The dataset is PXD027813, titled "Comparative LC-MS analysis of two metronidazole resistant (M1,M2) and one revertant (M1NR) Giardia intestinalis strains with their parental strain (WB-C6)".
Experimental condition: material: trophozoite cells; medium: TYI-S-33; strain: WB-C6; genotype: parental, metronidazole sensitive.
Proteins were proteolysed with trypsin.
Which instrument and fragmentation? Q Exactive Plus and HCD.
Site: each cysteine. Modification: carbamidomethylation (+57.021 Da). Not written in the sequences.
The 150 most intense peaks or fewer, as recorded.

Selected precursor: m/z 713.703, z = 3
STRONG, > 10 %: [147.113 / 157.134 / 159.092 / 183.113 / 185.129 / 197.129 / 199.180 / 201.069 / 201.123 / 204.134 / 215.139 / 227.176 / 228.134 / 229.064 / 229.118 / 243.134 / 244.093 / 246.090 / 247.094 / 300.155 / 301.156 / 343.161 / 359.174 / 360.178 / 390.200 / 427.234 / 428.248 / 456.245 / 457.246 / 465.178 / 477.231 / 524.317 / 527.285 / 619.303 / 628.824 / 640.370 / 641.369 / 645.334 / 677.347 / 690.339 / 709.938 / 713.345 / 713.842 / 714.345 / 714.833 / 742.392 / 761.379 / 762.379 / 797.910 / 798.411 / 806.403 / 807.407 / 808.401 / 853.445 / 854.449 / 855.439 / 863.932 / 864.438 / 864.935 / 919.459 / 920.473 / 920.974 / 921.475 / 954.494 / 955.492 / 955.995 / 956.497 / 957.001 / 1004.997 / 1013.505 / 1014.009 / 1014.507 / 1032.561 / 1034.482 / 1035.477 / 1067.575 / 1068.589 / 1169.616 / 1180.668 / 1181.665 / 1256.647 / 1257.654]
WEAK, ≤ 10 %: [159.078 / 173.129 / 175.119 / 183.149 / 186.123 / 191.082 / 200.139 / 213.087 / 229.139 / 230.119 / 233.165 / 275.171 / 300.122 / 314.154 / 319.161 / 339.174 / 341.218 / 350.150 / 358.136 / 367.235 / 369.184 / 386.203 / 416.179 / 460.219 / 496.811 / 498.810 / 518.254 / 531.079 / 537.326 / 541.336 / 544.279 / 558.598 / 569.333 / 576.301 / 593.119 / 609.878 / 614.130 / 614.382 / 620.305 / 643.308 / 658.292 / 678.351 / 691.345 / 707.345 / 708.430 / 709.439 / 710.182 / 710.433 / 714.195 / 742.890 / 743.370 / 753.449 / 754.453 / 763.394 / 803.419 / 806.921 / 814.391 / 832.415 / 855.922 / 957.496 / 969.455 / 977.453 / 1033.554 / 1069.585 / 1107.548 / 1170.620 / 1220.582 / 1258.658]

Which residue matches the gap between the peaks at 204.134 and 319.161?
The gap is 115.027, which matches aspartate (D), residue mass 115.027.

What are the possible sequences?
IDALDQNISHLLETVSADGK
Estimated confidence: firm
Runners-up: n/a

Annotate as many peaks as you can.
147.113: y1+, 186.123: y2-H2O+, 201.123: a2+, 204.134: y2+, 229.118: b2+, 230.119: b2+ 13C, 244.093: int(ADG), 300.155: b3+, 301.156: b3+ 13C, 319.161: y3+, 339.174: y7++, 358.136: int(DQN), 390.200: y4+, 477.231: y5+, 576.301: y6+, 628.824: y12++, 677.347: y7+, 678.351: y7+ 13C, 742.392: y14++, 742.890: y14++ 13C, 797.910: y15-NH3++, 798.411: y15-NH3++ 13C, 863.932: y16++, 864.438: y16++ 13C, 864.935: y16++ 13C2, 920.473: y17++, 920.974: y17++ 13C, 921.475: y17++ 13C2, 1004.997: y19-NH3++, 1013.505: y19++, 1014.009: y19++ 13C, 1014.507: y19++ 13C2, 1032.561: y10+, 1107.548: b10+, 1169.616: y11+, 1170.620: y11+ 13C, 1256.647: y12+, 1257.654: y12+ 13C, 1258.658: y12+ 13C2
Further peaks fit a co-eluting peptide: LGGDLIAIYWDSAAATDQQK, 3+, precursor 712.69. Ions: 228.134: b3+, 275.171: y2+, 343.161: b4+, 456.245: b5+, 518.254: y4+, 569.333: b6+, 619.303: y5+, 640.370: b7+, 690.339: y6+, 753.449: b8+, 761.379: y7+, 832.415: y8+, 1034.482: y10+